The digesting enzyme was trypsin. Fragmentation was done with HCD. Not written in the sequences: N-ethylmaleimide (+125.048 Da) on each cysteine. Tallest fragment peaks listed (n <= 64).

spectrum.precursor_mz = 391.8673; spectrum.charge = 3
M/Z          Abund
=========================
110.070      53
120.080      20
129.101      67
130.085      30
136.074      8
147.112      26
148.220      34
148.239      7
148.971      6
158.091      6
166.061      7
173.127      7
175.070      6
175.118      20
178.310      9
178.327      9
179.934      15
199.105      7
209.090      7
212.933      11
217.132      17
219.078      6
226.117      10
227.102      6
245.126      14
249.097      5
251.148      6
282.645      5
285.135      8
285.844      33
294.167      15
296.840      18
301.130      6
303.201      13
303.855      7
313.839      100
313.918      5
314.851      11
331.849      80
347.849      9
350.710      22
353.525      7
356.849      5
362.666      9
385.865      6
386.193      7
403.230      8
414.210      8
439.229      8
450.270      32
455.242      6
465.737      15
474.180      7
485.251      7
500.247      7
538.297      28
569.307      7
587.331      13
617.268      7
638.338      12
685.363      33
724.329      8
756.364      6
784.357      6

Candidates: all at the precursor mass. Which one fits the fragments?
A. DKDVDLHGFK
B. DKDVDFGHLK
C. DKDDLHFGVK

It's C: DKDDLHFGVK. Count the b and y ions that match: 2 for A, 2 for B and 10 for C.

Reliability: 0.99
Annotation: 147.112 [y1]; 303.201 [y3]; 450.270 [y4]; 587.331 [y5]; 294.167 [y5²⁺]; 350.710 [y6²⁺]; 465.737 [y8²⁺]; 353.525 [y9³⁺]; 474.180 [b4]; 724.329 [b6]; 362.666 [b6²⁺]; 129.101 [y1-H2O]; 130.085 [y1-NH3]; 226.117 [b2-H2O]; 227.102 [b2-NH3]; 285.135 [b5-H2O²⁺]; 385.865 [prec-H2O³⁺]; 386.193 [prec-NH3³⁺]; 455.242 [internal LHFG]; 110.070 [imm. H]; 120.080 [imm. F]